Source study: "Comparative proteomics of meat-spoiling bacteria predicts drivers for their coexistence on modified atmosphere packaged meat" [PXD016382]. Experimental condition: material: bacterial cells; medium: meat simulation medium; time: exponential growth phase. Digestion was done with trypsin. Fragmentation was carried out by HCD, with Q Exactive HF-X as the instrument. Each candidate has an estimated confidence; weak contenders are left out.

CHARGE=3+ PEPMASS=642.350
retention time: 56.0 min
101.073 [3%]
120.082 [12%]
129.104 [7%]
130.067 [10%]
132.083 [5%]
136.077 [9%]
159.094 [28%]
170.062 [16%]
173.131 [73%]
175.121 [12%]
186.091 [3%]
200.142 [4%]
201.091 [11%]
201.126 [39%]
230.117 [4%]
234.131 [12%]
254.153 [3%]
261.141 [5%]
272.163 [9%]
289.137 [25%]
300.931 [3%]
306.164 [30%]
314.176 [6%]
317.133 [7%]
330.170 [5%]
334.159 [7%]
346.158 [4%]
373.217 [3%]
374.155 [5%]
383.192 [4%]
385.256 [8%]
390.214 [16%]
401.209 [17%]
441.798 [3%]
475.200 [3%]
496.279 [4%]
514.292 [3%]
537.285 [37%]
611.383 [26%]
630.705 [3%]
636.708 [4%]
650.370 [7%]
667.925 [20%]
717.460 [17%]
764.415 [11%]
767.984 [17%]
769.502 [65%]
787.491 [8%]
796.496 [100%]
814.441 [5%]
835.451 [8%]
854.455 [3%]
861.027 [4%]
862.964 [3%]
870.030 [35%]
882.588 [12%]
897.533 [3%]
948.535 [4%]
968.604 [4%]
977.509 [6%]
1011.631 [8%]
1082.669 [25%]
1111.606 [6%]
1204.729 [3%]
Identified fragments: y1 +R = 175.121; y4 +GSA = 390.214; y5 +F = 537.285; y6 +I = 650.370; y7 +N = 764.415; y8 +A = 835.451; y9 +L = 948.535; y10 +Y = 1111.606; y16²⁺ = 862.964; b2 +SL = 201.126; b3 +E = 330.170; b4 +A = 401.209; b8 = 814.441; b9 +Y = 977.509; y16-NH3²⁺ = 854.455; a2 = 173.131; LEA internal = 314.176; immonium F = 120.082; immonium Y = 136.077
Ranked matches:
1. SLEAADKVYLANIFGSAR - 0.99
Mods: none; Stretches of unproven order: S1-L2, A5-V8, G15-A17
Probable second peptide in the scan: TVAELPTAILVR (2+, m/z 641.90): b3 = 272.163; b5 = 514.292; y7 = 769.502; y8 = 882.588; y9 = 1011.631; y10 = 1082.669